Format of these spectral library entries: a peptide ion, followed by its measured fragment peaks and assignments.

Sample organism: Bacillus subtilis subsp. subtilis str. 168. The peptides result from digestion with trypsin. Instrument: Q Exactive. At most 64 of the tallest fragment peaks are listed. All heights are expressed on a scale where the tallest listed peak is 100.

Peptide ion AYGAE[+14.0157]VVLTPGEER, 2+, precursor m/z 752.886
101.071 4
110.072 3
116.071 18
129.103 6
136.076 27 immonium Y
147.113 2
159.101 3
175.091 3
175.119 18 y1
197.130 3 internal LT-H2O
200.140 20
203.085 7
207.113 28 a2
215.103 7 internal AE[+14.0157]
215.139 7 internal LT
221.093 3 internal YG
228.135 10
235.108 17 b2
243.133 8 internal E[+14.0157]V
272.125 28 internal GAE[+14.0157]
289.155 2
292.129 60 b3
302.154 3
304.160 19 y2
314.169 7 internal AE[+14.0157]V
335.173 10 a4
342.202 3 internal E[+14.0157]VV
343.161 11
346.177 3
363.167 14 b4
371.193 10 internal GAE[+14.0157]V
390.166 8
407.193 5
414.236 2
417.217 10
435.189 8 internal YGAE[+14.0157]
442.227 10 y8-NH3++
461.201 9
462.225 4
470.263 3
478.231 11 a5
489.234 7
506.222 12 b5
527.247 3
534.257 3
560.275 9
570.252 11 y5-NH3
577.299 8 a6
587.280 56 y5
605.296 11 b6
644.301 6
688.328 48 y6
783.404 5 y7-H2O
801.411 73 y7
862.433 3
900.480 100 y8
999.549 60 y9
1020.495 8
1142.605 36 y10
1164.574 5
1213.647 3 y11
1270.667 19 y12
1277.647 6
1278.666 3
Reliability: 90%